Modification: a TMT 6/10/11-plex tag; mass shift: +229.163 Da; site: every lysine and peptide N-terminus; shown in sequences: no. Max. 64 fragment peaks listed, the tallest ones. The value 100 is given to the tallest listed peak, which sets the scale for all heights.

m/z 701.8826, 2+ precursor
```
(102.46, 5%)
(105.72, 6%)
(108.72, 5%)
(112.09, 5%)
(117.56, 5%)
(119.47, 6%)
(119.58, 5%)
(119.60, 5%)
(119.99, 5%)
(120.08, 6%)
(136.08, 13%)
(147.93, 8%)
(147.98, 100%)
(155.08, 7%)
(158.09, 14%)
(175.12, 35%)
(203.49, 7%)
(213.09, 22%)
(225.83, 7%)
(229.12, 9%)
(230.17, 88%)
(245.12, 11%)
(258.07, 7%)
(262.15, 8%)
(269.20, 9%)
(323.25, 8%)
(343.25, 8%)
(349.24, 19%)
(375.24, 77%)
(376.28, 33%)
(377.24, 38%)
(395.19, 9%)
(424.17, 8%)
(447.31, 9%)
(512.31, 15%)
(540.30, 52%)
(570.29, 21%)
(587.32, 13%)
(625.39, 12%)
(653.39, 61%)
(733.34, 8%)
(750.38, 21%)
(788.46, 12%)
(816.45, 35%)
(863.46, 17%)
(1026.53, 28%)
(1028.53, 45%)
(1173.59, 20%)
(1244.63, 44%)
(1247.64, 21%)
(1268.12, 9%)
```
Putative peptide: FYLYPDISR
Estimated confidence: 0.50
Next best: FYLYPDLSR [0.50]
Measured neutral mass: 1401.751 Da
Assigned peaks (top candidate): {"imm. R-NH3": 112.09, "imm. F": 120.08, "imm. Y": 136.08, "y1-NH3": 158.09, "y1": 175.12, "int. PD": 213.09, "int. DI": 229.12, "whole tag": 230.17, "y2-NH3": 245.12, "y2": 262.15, "a1": 349.24, "y3": 375.24, "b1": 377.24, "a2": 512.31, "b2": 540.30, "y5-NH3": 570.29, "y5": 587.32, "a3": 625.39, "b3": 653.39, "y6": 750.38, "a4": 788.46, "b4": 816.45, "y7": 863.46, "y8": 1026.53, "b6": 1028.53}

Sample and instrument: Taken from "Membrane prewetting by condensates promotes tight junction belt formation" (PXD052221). In terms of species, the sample is from Canis lupus familiaris. Recorded for this sample: strain: MDCK-II. The enzyme used for digestion was trypsin. Instrument | Orbitrap Fusion Lumos.